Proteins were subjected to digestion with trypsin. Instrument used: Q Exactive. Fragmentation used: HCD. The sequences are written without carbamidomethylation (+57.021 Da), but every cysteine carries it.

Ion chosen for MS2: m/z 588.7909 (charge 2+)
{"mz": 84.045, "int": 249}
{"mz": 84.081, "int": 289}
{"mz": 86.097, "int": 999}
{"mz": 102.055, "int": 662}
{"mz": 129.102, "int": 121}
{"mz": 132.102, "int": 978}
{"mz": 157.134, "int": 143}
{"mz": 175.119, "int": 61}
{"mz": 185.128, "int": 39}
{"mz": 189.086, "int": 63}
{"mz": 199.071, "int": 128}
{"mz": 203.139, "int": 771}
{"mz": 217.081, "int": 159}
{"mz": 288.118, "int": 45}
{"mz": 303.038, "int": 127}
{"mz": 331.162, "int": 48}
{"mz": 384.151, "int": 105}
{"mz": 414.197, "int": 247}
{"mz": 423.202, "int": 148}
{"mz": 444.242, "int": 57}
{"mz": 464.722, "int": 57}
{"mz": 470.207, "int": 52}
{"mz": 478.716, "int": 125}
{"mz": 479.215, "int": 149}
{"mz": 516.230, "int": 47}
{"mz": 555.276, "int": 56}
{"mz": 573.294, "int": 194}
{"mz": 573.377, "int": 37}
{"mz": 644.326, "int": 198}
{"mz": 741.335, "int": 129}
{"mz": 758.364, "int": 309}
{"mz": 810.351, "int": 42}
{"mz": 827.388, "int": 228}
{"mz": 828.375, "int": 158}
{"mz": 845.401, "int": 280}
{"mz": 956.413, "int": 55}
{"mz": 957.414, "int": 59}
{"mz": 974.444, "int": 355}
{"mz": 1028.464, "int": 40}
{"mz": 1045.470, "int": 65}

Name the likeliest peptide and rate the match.
KSDLEANSEAL
Confidence: 99%

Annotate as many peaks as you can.
* 84.05 = imm. E-H2O
* 84.08 = imm. K-NH3
* 86.10 = imm. L/I
* 102.06 = imm. E
* 132.10 = y1
* 185.13 = y2-H2O
* 189.09 = internal-SE-CO
* 199.07 = internal-SE-H2O
* 203.14 = y2
* 217.08 = internal-SE
* 288.12 = internal-SEA
* 331.16 = b3
* 414.20 = b8-H2O++
* 423.20 = b8++
* 444.24 = b4
* 478.72 = b9-H2O++
* 479.22 = b9-NH3++
* 516.23 = y5-NH3
* 555.28 = b5-H2O
* 573.29 = b5
* 644.33 = b6
* 741.34 = b7-NH3
* 758.36 = b7
* 827.39 = b8-H2O
* 828.38 = b8-NH3
* 845.40 = b8
* 957.41 = b9-NH3
* 974.44 = b9
* 1028.46 = b10-NH3
* 1045.47 = b10